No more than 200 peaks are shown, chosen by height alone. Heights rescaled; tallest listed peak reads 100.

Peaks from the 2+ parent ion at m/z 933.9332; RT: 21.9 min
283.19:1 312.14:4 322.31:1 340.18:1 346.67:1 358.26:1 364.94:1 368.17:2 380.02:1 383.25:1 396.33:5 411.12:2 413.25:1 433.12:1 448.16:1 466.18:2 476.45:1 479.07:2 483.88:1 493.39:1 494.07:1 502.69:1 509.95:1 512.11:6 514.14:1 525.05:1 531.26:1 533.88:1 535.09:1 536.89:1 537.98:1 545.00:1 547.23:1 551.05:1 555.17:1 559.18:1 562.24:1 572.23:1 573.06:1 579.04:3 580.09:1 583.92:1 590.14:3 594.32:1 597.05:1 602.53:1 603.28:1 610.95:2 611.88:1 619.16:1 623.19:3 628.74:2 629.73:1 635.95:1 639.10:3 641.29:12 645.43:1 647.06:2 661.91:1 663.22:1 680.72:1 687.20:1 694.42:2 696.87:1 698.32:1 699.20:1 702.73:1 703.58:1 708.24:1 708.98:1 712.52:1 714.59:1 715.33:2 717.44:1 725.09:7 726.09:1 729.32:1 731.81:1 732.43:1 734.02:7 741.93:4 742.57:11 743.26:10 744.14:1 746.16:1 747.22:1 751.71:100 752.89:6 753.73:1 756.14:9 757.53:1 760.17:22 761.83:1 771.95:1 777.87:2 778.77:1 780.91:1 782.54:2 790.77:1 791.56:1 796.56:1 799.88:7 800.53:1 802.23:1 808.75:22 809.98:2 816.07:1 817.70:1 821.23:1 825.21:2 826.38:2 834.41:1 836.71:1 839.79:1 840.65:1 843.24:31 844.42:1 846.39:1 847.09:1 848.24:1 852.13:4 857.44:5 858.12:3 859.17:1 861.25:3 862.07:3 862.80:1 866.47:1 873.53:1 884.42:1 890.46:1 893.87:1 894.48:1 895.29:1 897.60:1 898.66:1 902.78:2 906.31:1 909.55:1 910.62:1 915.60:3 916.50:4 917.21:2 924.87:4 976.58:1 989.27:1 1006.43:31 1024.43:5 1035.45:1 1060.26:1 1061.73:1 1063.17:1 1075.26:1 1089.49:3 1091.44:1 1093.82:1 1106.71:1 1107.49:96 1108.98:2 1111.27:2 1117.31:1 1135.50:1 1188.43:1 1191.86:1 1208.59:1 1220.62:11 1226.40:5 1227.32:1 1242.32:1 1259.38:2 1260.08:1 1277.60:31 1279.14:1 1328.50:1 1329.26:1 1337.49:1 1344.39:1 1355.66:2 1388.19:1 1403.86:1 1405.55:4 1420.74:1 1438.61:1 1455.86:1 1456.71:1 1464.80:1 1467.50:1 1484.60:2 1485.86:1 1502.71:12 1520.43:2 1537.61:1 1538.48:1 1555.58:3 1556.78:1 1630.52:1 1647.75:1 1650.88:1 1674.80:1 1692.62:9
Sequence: YSNPQGITYSDETVHR
Probability correct: 0.99
Elemental formula: C80H119N23O29
Theoretical neutral mass: 1865.8544 Da
Precursor error: -1.4 ppm
Matched intensity: 71%
Backbone bonds with an ion: 13 of 15
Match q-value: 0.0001
Observed mass: 1865.852 Da
Residues whose order the peaks leave open: Y1-S2, T13-V14
Fragment assignments:
312.14,y2
512.11,y4
590.14,b5
623.19,y5-H2O
641.29,y5
694.42,y12-H2O++
742.57,b7-H2O or y13-H2O++
743.26,b7-NH3
744.14,b7-NH3 iso1
751.71,y13++
756.14,y6
760.17,b7
799.88,y14-H2O++
808.75,y14++
826.38,y7-NH3
843.24,y7
844.42,y7 iso1
861.25,b8
924.87,prec-H2O++
1006.43,y8
1024.43,b9
1089.49,y9-H2O
1107.49,y9
1111.27,b10
1220.62,y10
1226.40,b11
1227.32,b11 iso1
1277.60,y11
1355.66,b12
1405.55,y12
1484.60,y13-H2O
1502.71,y13
1555.58,b14
1556.78,b14 iso1
1692.62,b15

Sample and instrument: The digesting enzyme was trypsin. Measured on Orbitrap Fusion Lumos (CID). Fragment m/z values are accurate only to about 0.5.